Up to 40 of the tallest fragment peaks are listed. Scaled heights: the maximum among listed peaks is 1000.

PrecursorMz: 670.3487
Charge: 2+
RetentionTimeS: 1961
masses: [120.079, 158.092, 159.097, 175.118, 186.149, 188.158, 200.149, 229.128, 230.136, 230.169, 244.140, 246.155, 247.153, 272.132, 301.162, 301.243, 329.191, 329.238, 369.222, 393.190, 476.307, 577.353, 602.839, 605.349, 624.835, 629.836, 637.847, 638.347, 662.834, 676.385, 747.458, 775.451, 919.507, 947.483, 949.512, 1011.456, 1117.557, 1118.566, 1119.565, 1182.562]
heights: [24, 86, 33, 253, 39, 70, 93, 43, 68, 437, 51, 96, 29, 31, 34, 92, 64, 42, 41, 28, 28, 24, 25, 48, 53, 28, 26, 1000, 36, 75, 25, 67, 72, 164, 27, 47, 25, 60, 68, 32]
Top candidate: [TMT6plex]-VFEAVGDM[Oxidation]AR
Confidence: almost certain, 99%
Close rivals: none found
Modifications: a TMT 6/10/11-plex tag on the N-terminus and oxidation on M8
Molecular formula: C55[13C]4H95N14[15N]O18S
Calculated mass: 1338.6805 Da
Precursor error: +1.8 ppm
Matched intensity: 69%
Backbone bonds with an ion: 8 of 9
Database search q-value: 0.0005
Measured neutral mass: 1338.683 Da
Residues the ladder does not order: G6-D7
Fragment matches:
* 120.079 = F immonium
* 158.092 = y1-17
* 175.118 = y1
* 229.128 = y2-17
* 230.169 = cleaved tag
* 246.155 = y2
* 301.243 = a1
* 329.191 = y3-64
* 329.238 = b1
* 393.190 = y3
* 476.307 = b2
* 577.353 = a3
* 605.349 = b3
* 638.347 = precursor-64^2+
* 676.385 = b4
* 747.458 = a5
* 775.451 = b5
* 1011.456 = y9

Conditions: Sample details: organism: Haematococcus pluvialis; material: extracellular vesicles from culture medium; treatment: high light (350 µmol/m2/s) and sodium acetate (45 mM) stress; extract: exosome protein extraction kit, tryptic peptides; method: TMT labelling, HPLC fractionation, LC-MS/MS. Proteolytic enzyme: trypsin.